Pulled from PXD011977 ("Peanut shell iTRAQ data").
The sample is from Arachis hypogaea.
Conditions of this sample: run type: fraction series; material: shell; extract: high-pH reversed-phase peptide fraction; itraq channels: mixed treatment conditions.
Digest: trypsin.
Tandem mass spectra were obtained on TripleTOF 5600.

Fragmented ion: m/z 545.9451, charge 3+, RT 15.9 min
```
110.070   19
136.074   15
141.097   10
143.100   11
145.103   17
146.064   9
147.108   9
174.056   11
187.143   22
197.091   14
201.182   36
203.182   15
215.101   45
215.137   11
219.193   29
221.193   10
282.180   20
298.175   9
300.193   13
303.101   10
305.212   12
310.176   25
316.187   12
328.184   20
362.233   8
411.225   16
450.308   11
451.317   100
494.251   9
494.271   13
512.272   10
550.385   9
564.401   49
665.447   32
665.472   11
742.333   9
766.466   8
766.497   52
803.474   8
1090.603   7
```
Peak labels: imm. H (110.07), a1 (146.06), b1 (174.06), b2 (303.10), tag ion (305.21), y1 (451.32), y5 (803.47), y8 (1090.60)
Ranked matches:
1. [+42.0106]-MEATAGMVAGSHK[+304.2054], probable, 90%
Modified residues: acetylation on the N-terminus and an iTRAQ 8-plex tag on K13
Elemental formula: C61[13C]7H114N19[15N]O22S2
Intensity explained: 23%
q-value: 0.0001
Measured neutral mass: 1634.813 Da
Residues whose order the peaks leave open: A3-A5, G6-V8, A9-H12